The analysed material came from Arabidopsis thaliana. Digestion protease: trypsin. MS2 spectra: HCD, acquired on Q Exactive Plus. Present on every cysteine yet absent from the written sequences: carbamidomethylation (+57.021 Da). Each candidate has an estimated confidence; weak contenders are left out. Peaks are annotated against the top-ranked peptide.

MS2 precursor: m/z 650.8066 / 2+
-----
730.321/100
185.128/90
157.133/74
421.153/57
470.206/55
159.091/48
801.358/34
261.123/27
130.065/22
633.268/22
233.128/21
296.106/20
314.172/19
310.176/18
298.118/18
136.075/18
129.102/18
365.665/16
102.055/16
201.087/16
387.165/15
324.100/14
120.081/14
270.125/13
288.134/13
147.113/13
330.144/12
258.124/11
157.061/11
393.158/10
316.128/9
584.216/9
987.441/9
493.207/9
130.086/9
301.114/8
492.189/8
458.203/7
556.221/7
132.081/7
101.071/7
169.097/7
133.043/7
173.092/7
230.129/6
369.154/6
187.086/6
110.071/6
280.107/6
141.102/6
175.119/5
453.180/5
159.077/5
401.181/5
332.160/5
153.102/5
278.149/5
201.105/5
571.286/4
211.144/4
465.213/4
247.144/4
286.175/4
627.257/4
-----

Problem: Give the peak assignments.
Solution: 147.113 [y1], 310.176 [y2], 470.206 [y3], 633.268 [y4], 730.321 [y5], 365.665 [y5^2], 801.358 [y6], 401.181 [y6^2], 987.441 [y7], 185.128 [b2], 314.172 [b3], 571.286 [b5], 129.102 [y1-H2O], 130.086 [y1-NH3], 453.180 [y3-NH3], 157.133 [a2], 286.175 [a3], 141.102 [int AP-CO], 169.097 [int AP], 173.092 [int AE-CO], 201.087 [int AE], 230.129 [int WA-CO], 233.128 [int PY-CO], 258.124 [int WA], 261.123 [int PY], 288.134 [int EW-CO], 296.106 [int YC-CO], 298.118 [int EW-H2O], 316.128 [int EW], 324.100 [int YC], 332.160 [int APY], 369.154 [int AEW-H2O], 387.165 [int AEW], 421.153 [int PYC], 458.203 [int AEWA], 492.189 [int APYC], 584.216 [int PYCY], 102.055 [imm(E)], 133.043 [imm(C(cam))], 136.075 [imm(Y)], 159.091 [imm(W)]

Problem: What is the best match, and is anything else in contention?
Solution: LAEWAPYCYK
Est. probability: 99%

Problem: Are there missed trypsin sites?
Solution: Missed cleavages: none.

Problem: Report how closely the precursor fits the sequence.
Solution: From the calculated m/z, 650.8052, an error of +2.2 ppm follows.

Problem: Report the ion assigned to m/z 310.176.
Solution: The peak at m/z 310.176 is assigned to y2, which represents the last 2 residues (YK), charge 1+.